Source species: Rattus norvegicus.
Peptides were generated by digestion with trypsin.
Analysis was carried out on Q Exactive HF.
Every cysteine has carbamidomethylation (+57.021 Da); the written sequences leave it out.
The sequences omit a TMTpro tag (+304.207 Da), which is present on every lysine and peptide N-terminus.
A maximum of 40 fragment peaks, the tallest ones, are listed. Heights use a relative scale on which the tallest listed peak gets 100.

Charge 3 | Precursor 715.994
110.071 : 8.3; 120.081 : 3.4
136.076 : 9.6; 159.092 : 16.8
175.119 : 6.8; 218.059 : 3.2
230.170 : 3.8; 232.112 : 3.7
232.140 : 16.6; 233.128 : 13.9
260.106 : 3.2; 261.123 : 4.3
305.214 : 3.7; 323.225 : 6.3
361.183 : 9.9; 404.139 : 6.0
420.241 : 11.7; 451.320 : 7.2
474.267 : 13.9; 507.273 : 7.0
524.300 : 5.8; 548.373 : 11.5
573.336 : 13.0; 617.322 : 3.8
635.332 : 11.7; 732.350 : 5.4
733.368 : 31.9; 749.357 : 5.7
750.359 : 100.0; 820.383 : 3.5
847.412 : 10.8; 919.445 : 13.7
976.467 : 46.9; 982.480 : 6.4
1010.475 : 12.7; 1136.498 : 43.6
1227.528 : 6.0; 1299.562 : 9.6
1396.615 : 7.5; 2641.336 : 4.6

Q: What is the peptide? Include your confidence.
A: DSQDPYCGWCVIEGR (prob. 0.99)

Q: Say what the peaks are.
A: 175.119 -> y(1); 232.140 -> y(2); 361.183 -> y(3); 474.267 -> y(4); 573.336 -> y(5); 733.368 -> y(6); 919.445 -> y(7); 976.467 -> y(8); 1136.498 -> y(9); 1299.562 -> y(10); 1396.615 -> y(11); 420.241 -> b(1); 507.273 -> b(2); 635.332 -> b(3); 750.359 -> b(4); 847.412 -> b(5); 1010.475 -> b(6); 1227.528 -> b(8); 617.322 -> b(3)-H2O; 732.350 -> b(4)-H2O; 982.480 -> a(6); 218.059 -> int(CG); 232.112 -> int(CV-CO); 233.128 -> int(PY-CO); 260.106 -> int(CV); 261.123 -> int(PY); 404.139 -> int(CGW); 136.076 -> immonium Y; 159.092 -> immonium W; 305.214 -> intact tag

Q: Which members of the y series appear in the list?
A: y1, y2, y3, y4, y5, y6, y7, y8, y9, y10 and y11.

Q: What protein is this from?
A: Plexin-B2 (Plxnb2, A6K7K6), residues 482 to 496.

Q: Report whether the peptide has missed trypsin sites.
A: No, none.

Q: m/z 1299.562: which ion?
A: What appears at m/z 1299.562 is y(10), namely the last 10 residues (YCGWCVIEGR), charge 1+.